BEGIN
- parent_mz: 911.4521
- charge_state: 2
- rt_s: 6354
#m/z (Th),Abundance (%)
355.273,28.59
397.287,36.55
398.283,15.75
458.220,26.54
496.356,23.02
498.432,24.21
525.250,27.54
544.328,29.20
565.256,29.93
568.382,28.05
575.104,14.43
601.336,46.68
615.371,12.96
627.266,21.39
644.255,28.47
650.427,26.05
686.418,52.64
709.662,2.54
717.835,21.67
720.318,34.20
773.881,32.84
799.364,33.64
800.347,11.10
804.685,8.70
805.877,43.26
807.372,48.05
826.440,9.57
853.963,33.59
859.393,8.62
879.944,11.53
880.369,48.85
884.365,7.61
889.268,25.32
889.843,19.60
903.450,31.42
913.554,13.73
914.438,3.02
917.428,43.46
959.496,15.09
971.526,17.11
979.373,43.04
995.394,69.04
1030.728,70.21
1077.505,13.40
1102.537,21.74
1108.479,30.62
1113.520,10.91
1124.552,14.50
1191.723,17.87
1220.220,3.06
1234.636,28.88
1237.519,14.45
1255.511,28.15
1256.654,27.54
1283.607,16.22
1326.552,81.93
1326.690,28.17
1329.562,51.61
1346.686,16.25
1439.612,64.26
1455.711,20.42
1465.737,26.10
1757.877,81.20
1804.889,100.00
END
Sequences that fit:
* VLGILAM[Oxidation]IDEGETDW[Oxidation]K (confidence 40%)
* none of these (confidence 60%)
Measured neutral mass: 1820.890 Da
Peak identities: {"496.356": "b5", "565.256": "y4", "650.427": "b7-CH4SO", "720.318": "y12++", "880.369": "y7", "995.394": "y8", "1108.479": "y9", "1237.519": "y10-H2O", "1255.511": "y10", "1326.552": "y11", "1455.711": "b14-H2O"}

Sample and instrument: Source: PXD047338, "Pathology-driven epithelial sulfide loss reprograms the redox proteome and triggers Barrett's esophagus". The sample was taken from Homo sapiens. Conditions of this sample: material: esophageal biopsy. Proteolysis was carried out with trypsin. Acquisition instrument: timsTOF Pro 2.